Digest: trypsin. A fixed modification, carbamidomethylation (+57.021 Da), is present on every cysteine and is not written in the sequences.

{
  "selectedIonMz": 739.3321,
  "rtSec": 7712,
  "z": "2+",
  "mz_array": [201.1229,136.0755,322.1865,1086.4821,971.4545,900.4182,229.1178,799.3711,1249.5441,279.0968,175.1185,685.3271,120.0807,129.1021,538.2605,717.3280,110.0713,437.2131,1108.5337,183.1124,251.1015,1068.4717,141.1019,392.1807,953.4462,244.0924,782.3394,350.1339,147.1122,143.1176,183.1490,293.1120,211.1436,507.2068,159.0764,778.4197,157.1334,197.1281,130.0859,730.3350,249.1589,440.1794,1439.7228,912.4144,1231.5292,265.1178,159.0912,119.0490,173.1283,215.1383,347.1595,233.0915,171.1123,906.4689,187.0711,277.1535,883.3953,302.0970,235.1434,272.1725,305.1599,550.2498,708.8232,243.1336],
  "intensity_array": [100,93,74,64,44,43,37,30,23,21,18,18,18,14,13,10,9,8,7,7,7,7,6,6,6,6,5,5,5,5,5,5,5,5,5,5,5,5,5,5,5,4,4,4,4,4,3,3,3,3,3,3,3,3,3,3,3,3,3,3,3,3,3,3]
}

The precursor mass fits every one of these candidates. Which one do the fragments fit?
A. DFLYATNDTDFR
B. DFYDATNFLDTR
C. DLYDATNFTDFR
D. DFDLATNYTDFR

Option C. How many b and y ions match? 4 for A, 1 for B, 13 for C and 4 for D.

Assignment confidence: 99%
Peak identities: 175.1185 y1, 322.1865 y2, 437.2131 y3, 538.2605 y4, 685.3271 y5, 799.3711 y6, 900.4182 y7, 971.4545 y8, 1086.4821 y9, 1249.5441 y10, 229.1178 b2, 392.1807 b3, 507.2068 b4, 305.1599 y2-17, 782.3394 y6-17, 883.3953 y7-17, 953.4462 y8-18, 1068.4717 y9-18, 1231.5292 y10-18, 201.1229 a2, 159.0764 internal DA-28, 187.0711 internal DA, 249.1589 internal LY-28, 251.1015 internal YD-28, 277.1535 internal LY, 279.0968 internal YD, 350.1339 internal YDA, 120.0807 imm. F, 136.0755 imm. Y